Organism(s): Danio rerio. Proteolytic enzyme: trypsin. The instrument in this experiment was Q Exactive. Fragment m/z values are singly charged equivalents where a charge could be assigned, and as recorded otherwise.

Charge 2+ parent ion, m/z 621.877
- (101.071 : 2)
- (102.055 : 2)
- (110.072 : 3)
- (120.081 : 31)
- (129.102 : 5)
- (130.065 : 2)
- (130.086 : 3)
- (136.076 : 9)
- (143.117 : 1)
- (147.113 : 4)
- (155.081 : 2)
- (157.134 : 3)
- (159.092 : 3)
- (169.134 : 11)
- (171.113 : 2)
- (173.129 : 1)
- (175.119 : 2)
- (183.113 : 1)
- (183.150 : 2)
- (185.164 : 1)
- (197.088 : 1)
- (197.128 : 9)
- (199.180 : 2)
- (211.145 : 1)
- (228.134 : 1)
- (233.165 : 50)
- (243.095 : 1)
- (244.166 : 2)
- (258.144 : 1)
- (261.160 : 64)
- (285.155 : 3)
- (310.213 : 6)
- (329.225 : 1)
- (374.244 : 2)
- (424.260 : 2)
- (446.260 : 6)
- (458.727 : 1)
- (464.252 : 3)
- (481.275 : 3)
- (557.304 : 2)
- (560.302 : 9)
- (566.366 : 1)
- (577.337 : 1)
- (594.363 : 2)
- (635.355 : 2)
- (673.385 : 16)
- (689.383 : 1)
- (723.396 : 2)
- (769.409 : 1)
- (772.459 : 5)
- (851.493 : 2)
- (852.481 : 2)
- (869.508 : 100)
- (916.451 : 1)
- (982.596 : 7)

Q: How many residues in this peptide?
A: Residue count: 11.

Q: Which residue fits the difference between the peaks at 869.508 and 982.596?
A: Measured gap 113.088 versus residue mass 113.084: a match to leucine or isoleucine (L/I).

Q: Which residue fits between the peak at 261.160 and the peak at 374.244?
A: The match is leucine or isoleucine (L/I): gap 113.084, residue mass 113.084.

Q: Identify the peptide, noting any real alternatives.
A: FLIPVINGLEK
Confidence: 0.99
Also possible: none

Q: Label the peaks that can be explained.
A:
* 102.06 = Imm-E
* 120.08 = Imm-F
* 129.10 = y1-H2O
* 130.09 = y1-NH3
* 143.12 = internal-GL-CO
* 147.11 = y1
* 169.13 = internal-PV-CO
* 171.11 = internal-GL
* 183.15 = internal-IP-CO
* 197.13 = internal-PV
* 211.15 = internal-IP
* 228.13 = internal-IN
* 233.17 = a2
* 258.14 = y2-H2O
* 261.16 = b2
* 285.16 = internal-ING
* 310.21 = internal-IPV
* 374.24 = b3
* 446.26 = y4
* 481.28 = internal-PVING
* 560.30 = y5
* 594.36 = internal-PVINGL
* 673.39 = y6
* 772.46 = y7
* 851.49 = y8-H2O
* 852.48 = y8-NH3
* 869.51 = y8
* 982.60 = y9

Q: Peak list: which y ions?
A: y1, y4, y5, y6, y7, y8 and y9.

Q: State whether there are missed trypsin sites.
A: None were missed.

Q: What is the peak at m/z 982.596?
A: The ion observed at m/z 982.596 is y9. It represents the last 9 residues (IPVINGLEK), charge 1+.

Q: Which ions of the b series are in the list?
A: b2 and b3.